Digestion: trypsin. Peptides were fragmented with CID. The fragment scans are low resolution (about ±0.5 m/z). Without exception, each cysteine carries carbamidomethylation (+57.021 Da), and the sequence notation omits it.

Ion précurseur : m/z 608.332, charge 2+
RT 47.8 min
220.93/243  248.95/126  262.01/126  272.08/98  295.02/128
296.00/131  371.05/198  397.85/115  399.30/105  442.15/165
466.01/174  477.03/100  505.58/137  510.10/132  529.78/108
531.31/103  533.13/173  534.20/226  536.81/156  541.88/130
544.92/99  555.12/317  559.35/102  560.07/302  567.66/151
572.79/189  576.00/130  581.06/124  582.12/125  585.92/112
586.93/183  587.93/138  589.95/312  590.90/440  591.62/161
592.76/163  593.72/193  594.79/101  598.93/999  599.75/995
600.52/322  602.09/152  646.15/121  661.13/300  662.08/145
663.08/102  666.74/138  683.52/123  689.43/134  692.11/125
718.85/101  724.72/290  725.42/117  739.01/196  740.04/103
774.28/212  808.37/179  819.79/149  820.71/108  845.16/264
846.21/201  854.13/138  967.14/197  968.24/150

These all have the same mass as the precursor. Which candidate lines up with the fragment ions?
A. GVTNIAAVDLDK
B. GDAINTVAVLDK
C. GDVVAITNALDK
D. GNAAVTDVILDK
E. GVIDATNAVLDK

Best fit: C
Per candidate, the matched b and y ions number 1 for A, 2 for B, 9 for C, 2 for D and 2 for E.

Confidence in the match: 0.99
Annotated peaks: 598.93: precursor-H2O++, 555.12: b6, 560.07: y5, 661.13: y6, 845.16: y8, 774.28: y7, 371.05: b4, 442.15: b5, 662.08: y6 isotope, 262.01: y2, 272.08: b3